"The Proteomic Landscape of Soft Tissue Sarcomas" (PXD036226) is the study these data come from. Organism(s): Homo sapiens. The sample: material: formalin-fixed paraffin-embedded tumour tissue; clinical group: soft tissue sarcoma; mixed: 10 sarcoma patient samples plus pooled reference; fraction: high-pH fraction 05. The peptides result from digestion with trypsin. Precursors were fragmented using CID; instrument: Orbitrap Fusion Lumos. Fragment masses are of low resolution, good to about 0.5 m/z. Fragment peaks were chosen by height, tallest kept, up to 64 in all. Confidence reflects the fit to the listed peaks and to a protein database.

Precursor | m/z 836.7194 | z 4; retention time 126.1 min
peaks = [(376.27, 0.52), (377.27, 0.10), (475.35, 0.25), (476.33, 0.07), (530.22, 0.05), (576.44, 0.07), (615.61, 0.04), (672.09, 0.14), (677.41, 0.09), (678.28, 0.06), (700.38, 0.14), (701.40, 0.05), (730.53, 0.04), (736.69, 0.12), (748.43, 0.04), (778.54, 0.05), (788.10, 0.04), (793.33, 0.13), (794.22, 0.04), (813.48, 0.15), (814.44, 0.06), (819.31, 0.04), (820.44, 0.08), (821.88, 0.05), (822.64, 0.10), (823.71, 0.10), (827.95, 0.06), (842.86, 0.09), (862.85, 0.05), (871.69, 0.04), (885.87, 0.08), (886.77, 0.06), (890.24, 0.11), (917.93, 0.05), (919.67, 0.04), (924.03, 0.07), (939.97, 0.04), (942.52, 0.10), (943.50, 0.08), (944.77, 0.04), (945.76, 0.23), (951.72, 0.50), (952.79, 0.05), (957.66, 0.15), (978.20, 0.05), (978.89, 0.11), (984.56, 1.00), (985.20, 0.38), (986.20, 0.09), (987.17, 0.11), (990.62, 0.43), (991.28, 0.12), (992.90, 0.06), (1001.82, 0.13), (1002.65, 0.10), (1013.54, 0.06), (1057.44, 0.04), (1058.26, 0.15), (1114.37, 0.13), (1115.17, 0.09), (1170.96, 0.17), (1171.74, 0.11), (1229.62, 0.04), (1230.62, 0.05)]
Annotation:
376.27  y1 +K(tmt)
475.35  y2 +V
576.44  y3 +T
677.41  y4 +T
748.43  y5 +A
1230.62  y9
1001.82  y17(2+)
1058.26  y18(2+) +I
700.38  b4
813.48  b5 +L
942.52  b6 +E
1229.62  b9 +GN(deam)D
672.09  b10(2+) +I
842.86  b13(2+) +ELV
885.87  b14(2+) +S
1057.44  b18(2+)
1170.96  b20(2+) +LI
1114.37  b19(2+) or b8
377.27  y1+i
476.33  y2+i
701.40  b4+i
814.44  b5+i
Leading candidate: (tmt)-DELILEGN(deam)DIELVSNSAALIQQATTVK(tmt) - high
PTMs: a TMT 6/10/11-plex tag on the N-terminus, deamidation on N8 and a TMT 6/10/11-plex tag on K27 | Formula: C140[13C]8H249N33[15N]2O51 | Theoretical neutral mass: 3342.8176 Da | Error: +9.2 ppm | Backbone bonds with an ion: 14 of 26 | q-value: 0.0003 | Protein: Large ribosomal subunit protein uL6 (RPL9, P32969) | Residues: 142-168 | Measured neutral mass: 3342.848 Da